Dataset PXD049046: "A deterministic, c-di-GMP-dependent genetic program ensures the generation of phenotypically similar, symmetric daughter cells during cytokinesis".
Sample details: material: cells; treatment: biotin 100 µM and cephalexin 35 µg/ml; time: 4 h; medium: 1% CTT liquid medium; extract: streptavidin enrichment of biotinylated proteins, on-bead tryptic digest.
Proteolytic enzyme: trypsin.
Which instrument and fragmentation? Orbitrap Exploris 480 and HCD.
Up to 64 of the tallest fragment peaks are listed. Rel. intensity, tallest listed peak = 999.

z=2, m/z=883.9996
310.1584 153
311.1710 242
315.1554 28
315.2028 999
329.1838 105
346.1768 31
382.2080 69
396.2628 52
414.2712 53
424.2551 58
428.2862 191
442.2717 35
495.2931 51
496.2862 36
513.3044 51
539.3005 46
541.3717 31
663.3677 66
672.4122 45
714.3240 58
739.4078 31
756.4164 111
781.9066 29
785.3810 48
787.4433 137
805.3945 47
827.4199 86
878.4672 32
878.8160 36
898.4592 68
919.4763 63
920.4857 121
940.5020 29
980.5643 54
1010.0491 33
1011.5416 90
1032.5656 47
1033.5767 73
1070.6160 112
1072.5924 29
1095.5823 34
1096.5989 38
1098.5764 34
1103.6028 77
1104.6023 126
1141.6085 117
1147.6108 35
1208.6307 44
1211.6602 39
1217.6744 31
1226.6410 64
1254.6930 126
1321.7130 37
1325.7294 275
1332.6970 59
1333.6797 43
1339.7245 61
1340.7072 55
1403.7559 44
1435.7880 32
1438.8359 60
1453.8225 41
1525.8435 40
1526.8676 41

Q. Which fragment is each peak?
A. 315.2028 (y(3) +PAK); 428.2862 (y(4) +I); 541.3717 (y(5) +I); 672.4122 (y(6) +M); 787.4433 (y(7) +D); 1141.6085 (y(8) +K[Biotin]); 1254.6930 (y(9) +L); 1325.7294 (y(10) +A); 663.3677 (y(10)^2); 1438.8359 (y(11) +I); 1525.8435 (y(12) +S); 329.1838 (b(4)); 442.2717 (b(5) +I); 513.3044 (b(6) +A); 980.5643 (b(8) +LK[Biotin]); 1095.5823 (b(9) +D); 1226.6410 (b(10) +M); 1339.7245 (b(11) +I); 311.1710 (b(4)-H2O); 424.2551 (b(5)-H2O); 495.2931 (b(6)-H2O); 539.3005 (b(9)-H2O^2); 1208.6307 (b(10)-H2O); 1321.7130 (b(11)-H2O); 1435.7880 (b(12)-NH3); 414.2712 (a(5))

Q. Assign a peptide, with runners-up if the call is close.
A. AGISIALK[Biotin]DMIIPAK (prob. 0.90)

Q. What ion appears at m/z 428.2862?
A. m/z 428.2862 represents y(4), namely the last 4 residues (IPAK), charge 1+.

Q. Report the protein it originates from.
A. DNA-directed RNA polymerase subunit beta' (rpoC, Q1D7U2), residues 623 to 637.

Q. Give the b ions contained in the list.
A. b4, b5, b6, b8, b9, b10 and b11.